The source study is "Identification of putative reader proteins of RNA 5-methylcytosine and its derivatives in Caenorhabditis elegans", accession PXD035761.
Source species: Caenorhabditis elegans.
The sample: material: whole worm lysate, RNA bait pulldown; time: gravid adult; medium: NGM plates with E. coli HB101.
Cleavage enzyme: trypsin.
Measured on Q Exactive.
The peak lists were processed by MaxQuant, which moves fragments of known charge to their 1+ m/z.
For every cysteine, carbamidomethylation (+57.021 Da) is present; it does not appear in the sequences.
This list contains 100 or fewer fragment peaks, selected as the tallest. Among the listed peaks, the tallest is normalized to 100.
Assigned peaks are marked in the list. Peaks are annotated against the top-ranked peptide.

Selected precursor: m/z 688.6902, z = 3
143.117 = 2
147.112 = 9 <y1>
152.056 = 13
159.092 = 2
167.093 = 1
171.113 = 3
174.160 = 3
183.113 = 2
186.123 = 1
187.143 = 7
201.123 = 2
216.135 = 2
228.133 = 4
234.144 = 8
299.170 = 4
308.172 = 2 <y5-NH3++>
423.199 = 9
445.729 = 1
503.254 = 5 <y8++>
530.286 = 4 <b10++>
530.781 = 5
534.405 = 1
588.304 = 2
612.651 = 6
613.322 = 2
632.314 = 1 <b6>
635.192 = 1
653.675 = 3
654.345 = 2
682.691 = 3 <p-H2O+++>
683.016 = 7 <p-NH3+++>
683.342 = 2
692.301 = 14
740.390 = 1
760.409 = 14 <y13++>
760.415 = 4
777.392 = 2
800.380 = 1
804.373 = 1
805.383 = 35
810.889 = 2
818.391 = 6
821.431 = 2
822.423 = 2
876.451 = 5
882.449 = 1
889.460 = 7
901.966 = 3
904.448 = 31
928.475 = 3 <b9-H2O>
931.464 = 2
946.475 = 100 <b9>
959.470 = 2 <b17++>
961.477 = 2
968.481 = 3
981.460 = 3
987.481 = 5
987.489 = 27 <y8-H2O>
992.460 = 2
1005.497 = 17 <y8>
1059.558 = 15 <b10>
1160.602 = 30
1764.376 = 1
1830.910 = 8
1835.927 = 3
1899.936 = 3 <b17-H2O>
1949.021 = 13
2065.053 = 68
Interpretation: IVTCASRGTLCVNEEVKK [probable, 90%]
PTMs: only the fixed ones
Chemical formula: C85H150N26O29S2
Monoisotopic mass: 2063.0503 Da
Share of listed intensity explained: 38%
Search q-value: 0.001
Neutral mass: 2063.049 Da
Stretches of unproven order: I1-A5, R7-T9, C11-K17